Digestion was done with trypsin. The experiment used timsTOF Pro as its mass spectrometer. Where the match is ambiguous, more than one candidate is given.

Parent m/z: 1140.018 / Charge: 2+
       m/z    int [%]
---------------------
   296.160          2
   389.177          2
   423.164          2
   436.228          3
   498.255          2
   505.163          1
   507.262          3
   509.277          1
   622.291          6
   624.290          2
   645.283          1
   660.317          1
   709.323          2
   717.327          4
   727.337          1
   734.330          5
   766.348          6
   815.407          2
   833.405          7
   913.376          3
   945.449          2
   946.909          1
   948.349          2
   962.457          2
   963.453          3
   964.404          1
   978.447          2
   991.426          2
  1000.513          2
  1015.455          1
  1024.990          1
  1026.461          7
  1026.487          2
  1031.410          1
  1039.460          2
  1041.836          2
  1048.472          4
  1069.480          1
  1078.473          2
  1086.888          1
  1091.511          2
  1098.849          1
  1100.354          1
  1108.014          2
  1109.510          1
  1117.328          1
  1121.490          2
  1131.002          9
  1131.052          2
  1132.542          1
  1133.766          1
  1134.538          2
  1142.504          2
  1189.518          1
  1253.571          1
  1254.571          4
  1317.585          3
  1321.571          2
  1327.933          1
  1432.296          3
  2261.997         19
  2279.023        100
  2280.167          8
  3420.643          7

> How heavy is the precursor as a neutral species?
Evaluating 2 × (m/z − 1.00728) gives 2278.021 Da.

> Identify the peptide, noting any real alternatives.
SVLSEM[Oxidation]AVEQYLM[Oxidation]GSDANFR, probability 0.99

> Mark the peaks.
436.23 -> y3, 507.26 -> y4, 622.29 -> y5, 709.32 -> y6, 766.35 -> y7, 913.38 -> y8, 1026.46 -> y9, 1189.52 -> y10, 1317.59 -> y11, 946.91 -> y16²⁺, 734.33 -> b7, 833.41 -> b8, 962.46 -> b9, 1253.57 -> b11, 498.26 -> b5-H2O, 645.28 -> b6-H2O, 1108.01 -> precursor-CH4SO²⁺, 1131.00 -> precursor-H2O²⁺, 2279.02 -> precursor

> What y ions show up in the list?
y3, y4, y5, y6, y7, y8, y9, y10, y11 and y16.

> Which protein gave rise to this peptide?
Angiotensinogen (LOC113057014, A0A6P6L5F8, Carassius auratus), residues 366 to 385.

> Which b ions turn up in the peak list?
b7, b8, b9 and b11.